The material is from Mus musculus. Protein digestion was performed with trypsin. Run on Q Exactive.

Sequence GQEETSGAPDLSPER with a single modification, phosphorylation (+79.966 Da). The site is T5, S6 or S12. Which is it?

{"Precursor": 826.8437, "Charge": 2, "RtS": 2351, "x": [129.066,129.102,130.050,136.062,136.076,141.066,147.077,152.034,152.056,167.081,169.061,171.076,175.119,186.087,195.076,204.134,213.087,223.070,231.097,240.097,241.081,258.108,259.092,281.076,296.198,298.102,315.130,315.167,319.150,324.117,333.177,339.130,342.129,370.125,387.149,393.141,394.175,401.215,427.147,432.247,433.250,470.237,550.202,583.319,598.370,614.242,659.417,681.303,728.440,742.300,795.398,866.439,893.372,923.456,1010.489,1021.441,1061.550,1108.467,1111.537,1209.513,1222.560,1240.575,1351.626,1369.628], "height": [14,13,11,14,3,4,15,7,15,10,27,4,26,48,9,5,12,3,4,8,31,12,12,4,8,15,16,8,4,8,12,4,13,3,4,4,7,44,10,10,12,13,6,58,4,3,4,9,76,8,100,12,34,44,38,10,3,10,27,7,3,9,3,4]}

The site turns out to be S12: GQEETSGAPDLS[Phospho]PER. y(5) at 681.303, y(7) at 893.372 and y(9) at 1021.441 can be explained by S12 but not by S6. y(7) at 893.372, y(9) at 1021.441 and y(10) at 1108.467 can be matched with the modification on S12, but not with it on T5.

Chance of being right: 0.99
Annotation: 175.119 [y(1) +R], 401.215 [y(3) +PE], 681.303 [y(5) +LS[Phospho]], 893.372 [y(7) +PD], 1021.441 [y(9) +GA], 1108.467 [y(10) +S], 1209.513 [y(11) +T], 186.087 [b(2) +GQ], 315.130 [b(3) +E], 470.237 [y(4)-98], 550.202 [y(4)-18], 583.319 [y(5)-98], 795.398 [y(7)-98], 866.439 [y(8)-98], 923.456 [y(9)-98], 1010.489 [y(10)-98], 1111.537 [y(11)-98], 1240.575 [y(12)-98], 1369.628 [y(13)-98], 169.061 [b(2)-17], 298.102 [b(3)-17], 427.147 [b(4)-17], 614.242 [b(6)-18], 742.300 [b(8)-18], 129.066 [int GA], 213.087 [int PD], 231.097 [int ET], 240.097 [int QE-18], 241.081 [int EE-18], 258.108 [int QE], 259.092 [int EE], 387.149 [int QEE]